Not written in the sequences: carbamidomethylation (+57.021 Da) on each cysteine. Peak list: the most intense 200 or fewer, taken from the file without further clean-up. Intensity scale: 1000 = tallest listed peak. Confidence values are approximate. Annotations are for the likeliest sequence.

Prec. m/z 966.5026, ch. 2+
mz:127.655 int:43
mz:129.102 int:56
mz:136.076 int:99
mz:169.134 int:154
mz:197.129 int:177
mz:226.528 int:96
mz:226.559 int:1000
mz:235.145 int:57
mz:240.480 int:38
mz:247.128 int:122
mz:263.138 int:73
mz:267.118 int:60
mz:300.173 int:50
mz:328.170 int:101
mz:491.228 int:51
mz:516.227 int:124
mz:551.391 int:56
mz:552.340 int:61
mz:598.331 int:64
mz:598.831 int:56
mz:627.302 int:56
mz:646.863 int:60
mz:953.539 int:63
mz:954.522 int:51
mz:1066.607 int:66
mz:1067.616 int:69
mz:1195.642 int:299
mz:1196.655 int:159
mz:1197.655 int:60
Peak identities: 136.076 Y immonium | 247.128 y2 | 328.170 int PVM | 516.227 b5 | 552.340 int PVLLE | 598.331 b11 2+ | 598.831 b11 2+ isotope | 627.302 b6-NH3 | 646.863 b12 2+ | 953.539 b9 | 1066.607 b10 | 1067.616 b10 isotope | 1195.642 b11 | 1196.655 b11 isotope | 1197.655 b11 2nd isotope
Possible identities:
1. GMQQAKPVLLEPVMYVE - highly likely, 90%
Modifications: none
Chemical formula: C87H142N20O25S2
Theoretical neutral mass: 1930.9896 Da
Intensity explained: 43%
Bonds covered: 6 of 16
From protein: Elongation factor G (SAMN02745226_00200, A0A1M7RV98)
Neutral mass: 1930.991 Da
Peptide ends: one end was not made by the enzyme

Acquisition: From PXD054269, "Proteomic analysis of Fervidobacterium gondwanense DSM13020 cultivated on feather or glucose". In terms of species, the sample is from Fervidobacterium gondwanense DSM 13020. The sample: strain: DSM 13020; genome: CP126501. Digestion was done with trypsin. Acquired on Orbitrap Exploris 480.